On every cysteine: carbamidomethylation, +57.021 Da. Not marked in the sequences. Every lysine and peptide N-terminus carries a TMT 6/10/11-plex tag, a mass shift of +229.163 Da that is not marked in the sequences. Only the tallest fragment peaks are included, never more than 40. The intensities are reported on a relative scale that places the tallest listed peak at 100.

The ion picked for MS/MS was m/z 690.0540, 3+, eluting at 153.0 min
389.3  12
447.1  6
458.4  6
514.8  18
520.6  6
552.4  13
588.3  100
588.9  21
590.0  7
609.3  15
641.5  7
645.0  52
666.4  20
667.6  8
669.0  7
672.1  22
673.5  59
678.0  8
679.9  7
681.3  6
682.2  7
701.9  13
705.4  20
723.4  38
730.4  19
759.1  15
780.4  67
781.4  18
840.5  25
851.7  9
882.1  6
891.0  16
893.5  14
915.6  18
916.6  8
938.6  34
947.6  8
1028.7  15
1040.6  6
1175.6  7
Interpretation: TFNLPLLM[+15.9949]LGGGGYTIR
Confidence: secure, 99%
Chemical formula: C92[13C]4H155N22[15N]O25S
Monoisotopic mass: 2067.1390 Da
Mass error: +0.6 ppm
Bond coverage: 12 of 16
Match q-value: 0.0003
Species: Homo sapiens
Measured neutral mass: 2067.140 Da
Annotation: [(389.3, "y3"), (552.4, "y4"), (609.3, "y5"), (666.4, "y6"), (723.4, "y7"), (780.4, "y8"), (893.5, "y9"), (1040.6, "y10"), (682.2, "y13++"), (705.4, "b4"), (915.6, "b6"), (458.4, "b6++"), (1028.7, "b7"), (514.8, "b7++"), (1175.6, "b8"), (588.3, "b8++"), (645.0, "b9++"), (673.5, "b10++"), (701.9, "b11++"), (759.1, "b13++"), (840.5, "b14++"), (891.0, "b15++"), (947.6, "b16++"), (882.1, "b15-H2O++"), (938.6, "b16-H2O++"), (667.6, "y6 13C"), (781.4, "y8 13C"), (916.6, "b6 13C")]

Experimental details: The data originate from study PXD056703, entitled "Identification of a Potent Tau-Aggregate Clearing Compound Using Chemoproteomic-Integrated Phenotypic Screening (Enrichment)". The origin of the sample is Homo sapiens. Conditions of this sample: strain: SH-SY5Y; material: cell lysate; extract: streptavidin enrichment of probe-labelled proteins. The protease here was trypsin. Acquired on Orbitrap Fusion Lumos with CID. Fragments were measured at unit resolution, so match them within 0.5 m/z.